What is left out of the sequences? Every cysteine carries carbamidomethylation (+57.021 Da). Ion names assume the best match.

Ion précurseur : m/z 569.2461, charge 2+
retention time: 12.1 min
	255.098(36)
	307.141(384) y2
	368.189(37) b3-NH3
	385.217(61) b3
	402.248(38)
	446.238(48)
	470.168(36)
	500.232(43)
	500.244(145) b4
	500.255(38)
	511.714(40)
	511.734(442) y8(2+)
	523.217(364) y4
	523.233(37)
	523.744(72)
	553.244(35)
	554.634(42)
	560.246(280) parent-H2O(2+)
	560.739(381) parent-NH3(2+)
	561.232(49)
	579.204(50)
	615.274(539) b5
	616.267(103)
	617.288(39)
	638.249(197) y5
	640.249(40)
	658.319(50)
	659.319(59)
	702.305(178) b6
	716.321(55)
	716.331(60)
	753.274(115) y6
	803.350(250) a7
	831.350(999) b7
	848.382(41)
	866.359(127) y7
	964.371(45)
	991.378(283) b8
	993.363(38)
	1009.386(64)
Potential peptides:
#1 DRIDDSECK [99%]
PTMs: only the fixed ones
Elemental formula: C43H72N14O20S
Theoretical neutral mass: 1136.4768 Da
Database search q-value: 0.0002
Protein match: Acetate--CoA ligase (NEF87_005086, A0ABY6HZQ2)
Precursor neutral mass: 1136.478 Da
Order not shown by the fragments: none

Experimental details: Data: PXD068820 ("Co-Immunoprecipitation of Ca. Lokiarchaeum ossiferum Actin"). The material is from Candidatus Lokiarchaeum ossiferum. Protease: trypsin. The experiment used timsTOF HT as its mass spectrometer.